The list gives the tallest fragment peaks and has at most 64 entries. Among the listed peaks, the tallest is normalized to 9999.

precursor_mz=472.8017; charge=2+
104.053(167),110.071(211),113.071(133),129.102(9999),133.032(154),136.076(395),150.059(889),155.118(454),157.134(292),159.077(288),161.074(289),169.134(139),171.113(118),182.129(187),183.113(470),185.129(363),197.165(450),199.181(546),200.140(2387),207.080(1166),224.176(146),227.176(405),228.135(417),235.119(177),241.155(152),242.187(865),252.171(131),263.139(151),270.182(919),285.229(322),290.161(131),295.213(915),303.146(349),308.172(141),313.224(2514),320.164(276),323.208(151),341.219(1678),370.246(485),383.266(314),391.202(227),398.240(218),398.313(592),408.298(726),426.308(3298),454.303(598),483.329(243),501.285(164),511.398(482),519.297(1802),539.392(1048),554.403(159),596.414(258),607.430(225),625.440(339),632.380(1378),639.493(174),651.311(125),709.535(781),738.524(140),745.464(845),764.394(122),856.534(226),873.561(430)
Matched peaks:
- 150.059: y1 +M
- 207.080: y2 +G
- 320.164: y3 +I
- 391.202: y4 +A
- 519.297: y5 +K
- 632.380: y6 +I
- 745.464: y7 +I
- 873.561: y8 +K
- 200.140: b2 +AK
- 313.224: b3 +I
- 426.308: b4 +I
- 554.403: b5 +K
- 625.440: b6 +A
- 738.524: b7 +I
- 856.534: y8-NH3
- 182.129: b2-H2O
- 183.113: b2-NH3
- 295.213: b3-H2O
- 408.298: b4-H2O
- 607.430: b6-H2O
- 285.229: a3
- 398.313: a4
- 157.134: AI-CO internal
- 171.113: IG internal
- 185.129: AI internal
- 199.181: II-CO internal
- 227.176: II internal
- 242.187: KI internal
- 370.246: KAIG internal
- 104.053: imm(M)
Putative peptide: AKIIKAIGM
Posterior probability: 99%
Chemical formula: C43H81N11O10S
Calculated mass: 943.5889 Da
Matched intensity: 51%
Backbone bonds with an ion: 8 of 8
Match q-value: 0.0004
Species: Caenorhabditis elegans
Measured neutral mass: 943.589 Da
Stretches of unproven order: none

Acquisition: The analysed material came from Caenorhabditis elegans. Conditions of this sample: strain: syp-4::ha(ie29); gfp::cosa-1(meIs8); genotype: HA-tagged SYP-4, GFP-tagged COSA-1; material: meiotic nuclei from germline; time: young adult (48 hours after L1); medium: peptone-enriched nematode growth medium with E. coli OP50; treatment: bait: anti-HA antibody (SYP-4::HA); extract: anti-HA immunoprecipitation, in-gel digestion. The proteins underwent chymotrypsin digestion.